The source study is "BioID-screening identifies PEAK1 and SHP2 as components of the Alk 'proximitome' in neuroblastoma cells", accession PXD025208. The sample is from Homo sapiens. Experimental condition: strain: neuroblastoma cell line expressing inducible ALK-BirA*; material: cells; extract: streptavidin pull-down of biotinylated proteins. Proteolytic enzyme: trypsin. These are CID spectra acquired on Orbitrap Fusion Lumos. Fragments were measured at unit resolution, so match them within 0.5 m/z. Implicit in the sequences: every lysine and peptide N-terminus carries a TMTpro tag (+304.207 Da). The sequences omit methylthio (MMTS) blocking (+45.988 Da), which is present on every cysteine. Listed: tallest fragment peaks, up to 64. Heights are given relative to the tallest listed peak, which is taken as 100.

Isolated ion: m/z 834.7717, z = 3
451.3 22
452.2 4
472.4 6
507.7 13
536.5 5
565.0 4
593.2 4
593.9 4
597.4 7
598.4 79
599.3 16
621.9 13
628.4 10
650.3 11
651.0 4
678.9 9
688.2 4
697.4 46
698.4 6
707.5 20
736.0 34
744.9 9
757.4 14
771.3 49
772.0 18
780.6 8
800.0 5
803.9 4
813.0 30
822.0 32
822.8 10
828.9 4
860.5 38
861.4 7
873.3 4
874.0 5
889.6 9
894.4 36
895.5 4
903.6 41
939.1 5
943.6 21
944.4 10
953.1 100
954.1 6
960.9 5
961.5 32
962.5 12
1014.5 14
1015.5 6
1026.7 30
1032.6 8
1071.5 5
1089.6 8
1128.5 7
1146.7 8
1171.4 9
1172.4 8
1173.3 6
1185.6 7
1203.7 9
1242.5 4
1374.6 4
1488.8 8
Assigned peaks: 451.3: y1, 452.2: y1 isotope, 507.7: b6^2, 598.4: y2, 599.3: y2 isotope, 621.9: b10^2 or y10-H2O^2, 628.4: b3, 650.3: b11^2 or y11-H2O^2, 678.9: b12^2 or y12-H2O^2, 697.4: y3, 698.4: y3 isotope, 707.5: b13^2 or y13-H2O^2, 736.0: b14^2, 744.9: y14^2, 757.4: b4, 771.3: b15^2, 780.6: y15^2, 813.0: b16-H2O^2, 822.0: b16^2, 828.9: p-H2O^3, 860.5: y4, 861.4: y4 isotope, 873.3: y16^2, 894.4: b17-H2O^2, 903.6: b17^2, 953.1: b18^2, 961.5: y5, 962.5: y5 isotope, 1014.5: b6, 1015.5: b6 isotope, 1026.7: b19^2, 1032.6: y6, 1071.5: b7, 1089.6: y7, 1128.5: b8, 1146.7: y8, 1203.7: y9, 1242.5: b10, 1374.6: y12, 1488.8: y14
Ranking:
1) SVHEWAGGGGGGGGATYVFK 99%
Mods: only the fixed ones
Formula: C101[13C]14H170N26[15N]4O32
Calculated mass: 2501.2949 Da
Error: -0.6 ppm
Share of listed intensity explained: 83%
Bond coverage: 16 of 19
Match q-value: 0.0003
Protein match: ALK tyrosine kinase receptor (ALK, Q9UM73)
Protein's organism: Homo sapiens
Measured neutral mass: 2501.293 Da
Residues the ladder does not order: S1-H3